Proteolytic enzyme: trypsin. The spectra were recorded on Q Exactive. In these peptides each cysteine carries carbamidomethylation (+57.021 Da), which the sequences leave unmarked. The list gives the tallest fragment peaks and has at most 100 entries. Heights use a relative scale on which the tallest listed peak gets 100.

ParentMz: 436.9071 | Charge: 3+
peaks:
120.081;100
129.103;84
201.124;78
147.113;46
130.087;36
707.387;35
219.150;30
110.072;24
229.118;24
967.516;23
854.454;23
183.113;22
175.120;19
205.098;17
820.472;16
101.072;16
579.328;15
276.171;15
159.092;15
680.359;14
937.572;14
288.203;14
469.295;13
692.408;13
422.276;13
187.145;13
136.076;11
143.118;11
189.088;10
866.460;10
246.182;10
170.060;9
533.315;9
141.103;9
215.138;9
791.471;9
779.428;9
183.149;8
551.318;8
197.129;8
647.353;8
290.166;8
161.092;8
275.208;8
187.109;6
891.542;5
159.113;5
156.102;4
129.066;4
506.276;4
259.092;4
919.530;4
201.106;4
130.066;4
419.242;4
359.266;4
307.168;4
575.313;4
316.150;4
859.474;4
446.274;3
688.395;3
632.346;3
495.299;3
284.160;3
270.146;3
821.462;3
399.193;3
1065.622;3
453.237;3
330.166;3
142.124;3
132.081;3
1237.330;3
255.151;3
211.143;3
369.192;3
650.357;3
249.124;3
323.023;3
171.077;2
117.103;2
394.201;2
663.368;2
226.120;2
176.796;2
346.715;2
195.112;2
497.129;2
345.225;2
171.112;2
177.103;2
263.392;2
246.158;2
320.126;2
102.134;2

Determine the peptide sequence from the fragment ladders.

Given a precursor m/z of 436.9071 and a charge of 3+, the neutral mass equals 1307.699 Da.

y ladder from the C-terminus, baseline water + proton = 19.018:
y1 147.113: +128.095 = K
y2 275.208: +128.095 = K
y3 422.276: +147.068 = F
y4 551.318: +129.042 = E
y5 680.359: +129.041 = E
y6 779.428: +99.069 = V
y7 866.460: +87.032 = S
y8 967.516: +101.056 = T
From the last y ion up to MH+: 341.19 = a stretch of undetermined residues

So far the sequence reads (341.19 Da)TSVEEFKK, with masses in place of the unread parts.

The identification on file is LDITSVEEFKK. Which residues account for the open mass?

341.19: LDI, 341.195 by calculation
Peptide mass: 1307.697 Da (calculated).

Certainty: 99%
Ion assignments: 147.11 is y1 +K, 275.21 is y2 +K, 422.28 is y3 +F, 551.32 is y4 +E, 680.36 is y5 +E, 779.43 is y6 +V, 866.46 is y7 +S, 967.52 is y8 +T, 229.12 is b2 +LD, 129.10 is y1-H2O, 130.09 is y1-NH3, 201.12 is a2, 316.15 is internal SVE, 330.17 is internal DIT, 120.08 is F immonium